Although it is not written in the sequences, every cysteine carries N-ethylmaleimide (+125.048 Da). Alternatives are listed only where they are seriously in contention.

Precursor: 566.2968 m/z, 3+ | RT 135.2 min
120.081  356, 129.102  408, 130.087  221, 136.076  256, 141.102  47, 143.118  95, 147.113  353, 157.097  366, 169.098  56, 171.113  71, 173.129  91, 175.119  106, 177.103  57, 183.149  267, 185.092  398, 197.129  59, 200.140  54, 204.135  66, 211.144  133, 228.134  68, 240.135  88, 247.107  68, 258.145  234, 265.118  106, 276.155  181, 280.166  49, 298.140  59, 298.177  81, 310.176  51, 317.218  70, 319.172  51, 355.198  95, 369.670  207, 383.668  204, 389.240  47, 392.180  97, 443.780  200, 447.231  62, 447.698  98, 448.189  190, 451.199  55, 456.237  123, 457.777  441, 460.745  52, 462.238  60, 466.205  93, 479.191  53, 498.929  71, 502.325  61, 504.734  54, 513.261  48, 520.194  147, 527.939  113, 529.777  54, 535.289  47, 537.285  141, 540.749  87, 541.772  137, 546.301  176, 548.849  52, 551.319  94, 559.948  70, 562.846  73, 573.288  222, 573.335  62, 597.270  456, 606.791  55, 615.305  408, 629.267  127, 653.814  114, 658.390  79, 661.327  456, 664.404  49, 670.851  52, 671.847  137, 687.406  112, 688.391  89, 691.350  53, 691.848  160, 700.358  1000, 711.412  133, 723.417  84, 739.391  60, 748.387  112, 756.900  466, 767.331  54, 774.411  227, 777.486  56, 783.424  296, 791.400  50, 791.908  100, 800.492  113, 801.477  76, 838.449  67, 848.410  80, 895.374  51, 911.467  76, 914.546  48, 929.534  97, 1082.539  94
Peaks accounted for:
| m/z | ion |
|---|---|
| 175.119 | y(1) |
| 319.172 | y(3) |
| 447.231 | y(4) |
| 546.301 | y(5) |
| 661.327 | y(6) |
| 774.411 | y(7) |
| 911.467 | y(8) |
| 456.237 | y(8)²⁺ |
| 513.261 | y(9)²⁺ |
| 1082.539 | y(10) |
| 541.772 | y(10)²⁺ |
| 615.305 | y(11)²⁺ |
| 671.847 | y(12)²⁺ |
| 700.358 | y(13)²⁺ |
| 756.900 | y(14)²⁺ |
| 537.285 | y(15)³⁺ |
| 185.092 | b(2) |
| 298.177 | b(3) |
| 355.198 | b(4) |
| 462.238 | b(9)²⁺ |
| 606.791 | y(11)-NH3²⁺ |
| 691.350 | y(13)-H2O²⁺ |
| 691.848 | y(13)-NH3²⁺ |
| 748.387 | y(14)-NH3²⁺ |
| 280.166 | b(3)-H2O |
| 157.097 | a(2) |
| 120.081 | imm. F |
Likeliest peptide: SPIGLFGNHIDVQSGR
How sure: 0.99
Runners-up: none
Modifications: none
Molecular formula: C74H117N23O23
Monoisotopic mass: 1695.8693 Da
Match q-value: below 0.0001
Species: Drosophila melanogaster
Observed mass: 1695.869 Da

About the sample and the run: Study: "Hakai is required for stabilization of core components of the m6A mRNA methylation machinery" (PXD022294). The sample was taken from Drosophila melanogaster. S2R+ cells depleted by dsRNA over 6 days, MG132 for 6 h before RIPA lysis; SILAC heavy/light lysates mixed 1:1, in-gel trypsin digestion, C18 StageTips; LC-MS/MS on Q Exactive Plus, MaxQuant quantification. Digest: trypsin. Fragment spectra were generated by HCD and measured on Q Exactive Plus.